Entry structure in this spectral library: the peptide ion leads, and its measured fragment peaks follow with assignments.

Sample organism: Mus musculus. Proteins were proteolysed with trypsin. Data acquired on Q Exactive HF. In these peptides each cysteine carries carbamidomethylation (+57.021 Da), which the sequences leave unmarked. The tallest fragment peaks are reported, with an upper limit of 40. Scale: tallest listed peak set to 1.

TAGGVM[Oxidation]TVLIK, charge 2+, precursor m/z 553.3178
peak_mz = 869.548; intensity = 0.171; ann = y(9)-CH4SO,
peak_mz = 837.451; intensity = 0.033,
peak_mz = 720.427; intensity = 0.099; ann = y(6),
peak_mz = 656.436; intensity = 0.148; ann = y(6)-CH4SO,
peak_mz = 573.398; intensity = 0.122; ann = y(5),
peak_mz = 543.260; intensity = 0.035,
peak_mz = 397.241; intensity = 0.031,
peak_mz = 373.280; intensity = 0.123; ann = y(3),
peak_mz = 350.184; intensity = 0.033,
peak_mz = 348.159; intensity = 0.067; ann = int VM[Oxidation]T,
peak_mz = 314.208; intensity = 0.036; ann = int TVL,
peak_mz = 266.149; intensity = 0.082,
peak_mz = 262.150; intensity = 0.029,
peak_mz = 260.197; intensity = 0.121; ann = y(2),
peak_mz = 249.090; intensity = 0.070; ann = int M[Oxidation]T,
peak_mz = 235.120; intensity = 0.134,
peak_mz = 233.165; intensity = 0.029,
peak_mz = 231.079; intensity = 0.034; ann = int M[Oxidation]T-H2O,
peak_mz = 227.176; intensity = 0.034; ann = int LI,
peak_mz = 214.118; intensity = 0.061; ann = int GGV,
peak_mz = 210.025; intensity = 0.097,
peak_mz = 201.124; intensity = 0.107; ann = int TV,
peak_mz = 199.181; intensity = 0.053; ann = int LI-CO,
peak_mz = 187.145; intensity = 0.063,
peak_mz = 179.038; intensity = 0.055,
peak_mz = 178.054; intensity = 0.184,
peak_mz = 175.119; intensity = 0.082,
peak_mz = 173.128; intensity = 0.063; ann = int TV-CO,
peak_mz = 173.092; intensity = 0.304; ann = b(2),
peak_mz = 157.097; intensity = 0.057; ann = int GV,
peak_mz = 148.060; intensity = 0.070,
peak_mz = 147.113; intensity = 0.215; ann = y(1),
peak_mz = 145.097; intensity = 1.000; ann = a(2),
peak_mz = 143.118; intensity = 0.030,
peak_mz = 136.076; intensity = 0.075,
peak_mz = 130.086; intensity = 0.147; ann = y(1)-NH3,
peak_mz = 129.102; intensity = 0.212; ann = y(1)-H2O,
peak_mz = 120.081; intensity = 0.160,
peak_mz = 110.072; intensity = 0.055,
peak_mz = 101.071; intensity = 0.222
Certainty: 99%